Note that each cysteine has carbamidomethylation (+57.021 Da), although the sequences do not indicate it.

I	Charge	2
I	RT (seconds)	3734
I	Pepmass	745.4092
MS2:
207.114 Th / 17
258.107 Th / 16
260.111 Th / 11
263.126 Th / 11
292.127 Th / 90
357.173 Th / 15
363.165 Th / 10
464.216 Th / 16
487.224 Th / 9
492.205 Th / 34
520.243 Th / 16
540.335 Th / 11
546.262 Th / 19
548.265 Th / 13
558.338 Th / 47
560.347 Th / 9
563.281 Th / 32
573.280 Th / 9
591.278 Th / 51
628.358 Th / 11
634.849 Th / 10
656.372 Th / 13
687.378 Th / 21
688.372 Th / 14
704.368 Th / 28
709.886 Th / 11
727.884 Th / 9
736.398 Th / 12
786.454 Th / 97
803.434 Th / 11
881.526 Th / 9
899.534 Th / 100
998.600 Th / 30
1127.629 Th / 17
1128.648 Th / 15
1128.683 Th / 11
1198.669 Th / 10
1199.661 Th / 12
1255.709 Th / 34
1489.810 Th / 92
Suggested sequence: AYGAEVLVEWKPK, 0.99
Modified residues: none; Formula: C71H108N16O19; Explained intensity: 81%; Bonds covered: 9 of 12; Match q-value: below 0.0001
Explained peaks:
558.338 y4+
687.378 y5+
786.454 y6+
899.534 y7+
998.600 y8+
1127.629 y9+
1198.669 y10+
1255.709 y11+
628.358 y11++
709.886 y12++
292.127 b3+
363.165 b4+
492.205 b5+
591.278 b6+
704.368 b7+
803.434 b8+
881.526 y7-H2O+
207.114 a2+
464.216 a5+
563.281 a6+
736.398 precursor-H2O++
1489.810 precursor+
258.107 int GAE
1199.661 y10+ 13C

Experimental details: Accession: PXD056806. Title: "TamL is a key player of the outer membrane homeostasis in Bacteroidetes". Sample organism: Flavobacterium johnsoniae. Experimental condition: medium: CYE medium. The proteins had been digested by trypsin. Recorded on timsTOF Pro.